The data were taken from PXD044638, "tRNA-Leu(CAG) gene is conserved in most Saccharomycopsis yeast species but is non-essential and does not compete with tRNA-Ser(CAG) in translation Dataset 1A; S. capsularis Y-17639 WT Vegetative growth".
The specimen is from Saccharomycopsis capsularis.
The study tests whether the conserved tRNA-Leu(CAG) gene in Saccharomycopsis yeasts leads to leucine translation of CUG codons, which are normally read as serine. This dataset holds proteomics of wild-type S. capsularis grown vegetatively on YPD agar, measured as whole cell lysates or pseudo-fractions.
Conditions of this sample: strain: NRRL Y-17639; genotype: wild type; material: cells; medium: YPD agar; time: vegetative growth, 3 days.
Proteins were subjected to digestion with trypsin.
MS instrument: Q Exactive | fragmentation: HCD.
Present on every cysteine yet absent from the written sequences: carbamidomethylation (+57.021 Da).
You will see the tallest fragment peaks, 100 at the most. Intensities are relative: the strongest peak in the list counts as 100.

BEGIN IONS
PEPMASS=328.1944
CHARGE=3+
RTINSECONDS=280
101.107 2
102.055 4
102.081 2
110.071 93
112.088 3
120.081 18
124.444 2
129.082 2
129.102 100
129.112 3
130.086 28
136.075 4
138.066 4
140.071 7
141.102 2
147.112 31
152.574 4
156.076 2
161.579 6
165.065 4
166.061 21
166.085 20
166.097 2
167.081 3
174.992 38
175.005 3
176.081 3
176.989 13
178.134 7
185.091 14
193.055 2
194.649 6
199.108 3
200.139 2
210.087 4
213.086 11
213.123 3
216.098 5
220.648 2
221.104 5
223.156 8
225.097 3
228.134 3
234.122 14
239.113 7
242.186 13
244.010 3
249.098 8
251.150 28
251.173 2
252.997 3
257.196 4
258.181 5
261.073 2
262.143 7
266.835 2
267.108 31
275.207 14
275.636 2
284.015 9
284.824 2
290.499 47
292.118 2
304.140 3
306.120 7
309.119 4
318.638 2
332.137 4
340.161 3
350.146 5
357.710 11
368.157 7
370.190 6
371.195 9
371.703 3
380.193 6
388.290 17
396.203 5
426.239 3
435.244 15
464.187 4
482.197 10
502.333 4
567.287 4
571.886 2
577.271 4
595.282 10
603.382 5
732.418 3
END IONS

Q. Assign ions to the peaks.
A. Imm-K = 101.11, Imm-E = 102.06, Imm-H = 110.07, y1-H2O+ = 129.10, y1-NH3+ = 130.09, y1+ = 147.11, y3++ = 194.65, a2+ = 223.16, b2+ = 251.15, y2-H2O+ = 257.20, y2-NH3+ = 258.18, y2+ = 275.21, y7+++ = 290.50, internal HET-H2O = 350.15, y6-H2O++ = 357.71, internal HET = 368.16, b3+ = 380.19, y3+ = 388.29, y7-H2O++ = 426.24, y7++ = 435.24, internal HETN = 482.20, y4+ = 502.33, a5+ = 567.29, b5-H2O+ = 577.27, b5+ = 595.28, y5+ = 603.38, y6+ = 732.42

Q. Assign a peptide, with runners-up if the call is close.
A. IHETNLKK
Confidence: confident
Competing matches: none in contention